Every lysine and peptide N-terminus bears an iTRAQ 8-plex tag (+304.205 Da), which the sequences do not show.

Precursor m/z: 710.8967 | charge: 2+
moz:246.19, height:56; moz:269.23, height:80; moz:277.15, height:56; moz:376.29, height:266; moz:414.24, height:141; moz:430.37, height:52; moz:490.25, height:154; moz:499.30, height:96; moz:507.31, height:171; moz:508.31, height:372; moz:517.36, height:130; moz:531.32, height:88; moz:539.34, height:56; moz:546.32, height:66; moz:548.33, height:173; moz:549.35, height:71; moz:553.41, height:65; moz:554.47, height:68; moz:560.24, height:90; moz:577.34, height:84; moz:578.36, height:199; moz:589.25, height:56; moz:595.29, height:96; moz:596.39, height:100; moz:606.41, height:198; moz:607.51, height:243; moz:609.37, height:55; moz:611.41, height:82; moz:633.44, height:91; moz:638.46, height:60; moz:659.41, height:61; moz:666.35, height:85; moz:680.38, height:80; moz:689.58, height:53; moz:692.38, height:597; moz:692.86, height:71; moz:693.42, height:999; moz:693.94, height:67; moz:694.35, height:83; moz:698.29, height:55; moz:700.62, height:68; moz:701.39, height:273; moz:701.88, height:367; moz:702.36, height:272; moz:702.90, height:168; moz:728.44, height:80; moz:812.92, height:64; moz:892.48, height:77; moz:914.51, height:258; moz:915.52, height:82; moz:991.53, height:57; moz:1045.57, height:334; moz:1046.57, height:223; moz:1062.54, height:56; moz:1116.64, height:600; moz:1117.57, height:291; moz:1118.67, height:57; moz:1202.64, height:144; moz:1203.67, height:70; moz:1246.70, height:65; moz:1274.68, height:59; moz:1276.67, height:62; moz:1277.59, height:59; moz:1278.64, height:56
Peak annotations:
| m/z | ion |
|---|---|
| 693.42 | b4+ |
| 701.88 | precursor-H2O++ |
| 1045.57 | y10+ |
| 376.29 | b1+ |
| 914.51 | y9+ |
| 1046.57 | y10+ isotope |
| 507.31 | b2+ |
| 490.25 | b2-NH3+ |
| 915.52 | y9+ isotope |
| 728.44 | y7+ |
| 892.48 | b6+ |
| 546.32 | b3-H2O+ |
| 1246.70 | b10+ |
| 991.53 | b7+ |
| 1062.54 | b8+ |
| 246.19 | y2+ |
| 430.37 | y4+ |
Candidates, best first: {"AMGEQAVALAR": "99%"}
Elemental formula: C53[13C]7H105N18[15N]O18S | Monoisotopic mass: 1419.7811 Da | Residues whose order the peaks leave open: G3-E4, Q5-A6

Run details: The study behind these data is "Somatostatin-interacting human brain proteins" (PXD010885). The sample material stems from Homo sapiens. Experimental condition: material: brain frontal lobe extract; clinical group: non-dementia postmortem; extract: streptavidin affinity capture eluate with biotinylated somatostatin peptide baits; mixed baits: SST28, SST14, SST14Δ7–10 control. Proteins were digested with trypsin. Recorded with CID fragmentation (instrument: Orbitrap Fusion ETD). MS2 resolution: low (0.5 m/z tolerance).